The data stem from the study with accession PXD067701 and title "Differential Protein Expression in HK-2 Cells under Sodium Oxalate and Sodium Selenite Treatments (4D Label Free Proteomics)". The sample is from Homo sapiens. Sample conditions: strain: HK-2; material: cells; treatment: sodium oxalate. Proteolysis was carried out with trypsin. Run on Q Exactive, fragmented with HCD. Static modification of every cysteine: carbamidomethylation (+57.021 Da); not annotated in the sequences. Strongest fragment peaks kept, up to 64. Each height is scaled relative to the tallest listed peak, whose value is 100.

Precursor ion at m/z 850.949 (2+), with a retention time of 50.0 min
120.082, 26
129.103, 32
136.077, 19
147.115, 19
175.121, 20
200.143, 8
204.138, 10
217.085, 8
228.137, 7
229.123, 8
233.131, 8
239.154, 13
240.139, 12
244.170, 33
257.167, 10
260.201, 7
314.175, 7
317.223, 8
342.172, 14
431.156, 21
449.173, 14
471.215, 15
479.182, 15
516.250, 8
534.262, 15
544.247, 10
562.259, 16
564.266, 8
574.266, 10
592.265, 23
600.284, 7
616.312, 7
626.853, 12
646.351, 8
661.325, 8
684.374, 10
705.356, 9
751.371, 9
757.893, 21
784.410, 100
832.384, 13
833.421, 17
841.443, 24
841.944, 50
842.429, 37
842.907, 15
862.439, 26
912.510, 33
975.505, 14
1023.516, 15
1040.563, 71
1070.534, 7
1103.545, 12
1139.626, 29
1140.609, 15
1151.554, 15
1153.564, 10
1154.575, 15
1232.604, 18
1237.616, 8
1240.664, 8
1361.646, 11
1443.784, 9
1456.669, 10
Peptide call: EGFDLVQKPSYYVR, near certain, 99%
Formula: C79H117N19O23
Monoisotopic mass: 1699.8570 Da
Matched intensity: 52%
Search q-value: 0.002
Precursor neutral mass: 1699.883 Da
Peaks accounted for:
120.082,F immonium
136.077,Y immonium
175.121,y(1)
200.143,internal-VQ-CO
228.137,internal-VQ
229.123,internal-DL
257.167,y(2)-NH3
431.156,b(4)-H2O
449.173,b(4)
534.262,a(5)
544.247,b(5)-H2O
562.259,b(5)
626.853,y(10)++
661.325,b(6)
684.374,y(11)++
705.356,b(12)-H2O++
757.893,y(12)++
784.410,y(6)
841.944,prec-H2O++
842.429,prec-NH3++
912.510,y(7)
1023.516,y(8)-NH3
1040.563,y(8)
1139.626,y(9)